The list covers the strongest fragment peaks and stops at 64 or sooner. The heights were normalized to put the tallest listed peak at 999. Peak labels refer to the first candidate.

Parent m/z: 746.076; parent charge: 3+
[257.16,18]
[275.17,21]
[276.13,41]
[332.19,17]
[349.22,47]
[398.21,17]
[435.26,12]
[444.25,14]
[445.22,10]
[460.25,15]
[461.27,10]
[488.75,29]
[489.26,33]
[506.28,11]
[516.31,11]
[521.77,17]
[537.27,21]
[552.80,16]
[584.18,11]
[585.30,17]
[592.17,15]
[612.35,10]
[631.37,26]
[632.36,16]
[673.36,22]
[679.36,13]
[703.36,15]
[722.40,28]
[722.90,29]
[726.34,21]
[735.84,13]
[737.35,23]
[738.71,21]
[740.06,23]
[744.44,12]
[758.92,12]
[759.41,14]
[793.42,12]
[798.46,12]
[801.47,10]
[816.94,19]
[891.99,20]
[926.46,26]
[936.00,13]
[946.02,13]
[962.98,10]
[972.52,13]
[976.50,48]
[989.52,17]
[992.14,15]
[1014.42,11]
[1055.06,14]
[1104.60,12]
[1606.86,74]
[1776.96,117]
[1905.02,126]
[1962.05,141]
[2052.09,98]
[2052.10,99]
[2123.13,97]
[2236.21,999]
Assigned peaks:
m/z 275.17: y2
m/z 537.27: y4
m/z 976.50: y8
m/z 488.75: y8 2+
m/z 1104.60: y9
m/z 552.80: y9 2+
m/z 722.40: y12 2+
m/z 1606.86: y13
m/z 1776.96: y15
m/z 1905.02: y16
m/z 2052.09: y17
m/z 2123.13: y18
m/z 332.19: b3
m/z 460.25: b4
m/z 793.42: b7
m/z 1962.05: b17
m/z 612.35: b6-H2O
m/z 972.52: b17-H2O 2+
m/z 740.06: p-H2O 3+
m/z 2236.21: p
m/z 722.90: y12 2+ M+1
Interpretation: IAFQGLYPNKKPQLTFDQK
Reliability: 0.99
Alternatives: none
Mods: none
Chemical formula: C105H162N26O28
Explained intensity: 72%
Bonds covered: 10 of 18
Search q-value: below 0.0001
Organism: Flavobacterium johnsoniae
Stretches of unproven order: G5-L6, P8-K10, P12-T15, F16-D17, Q18-K19

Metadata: Biological source: Flavobacterium johnsoniae. Experimental condition: medium: CYE medium. Cleaved with trypsin. Spectra from timsTOF Pro.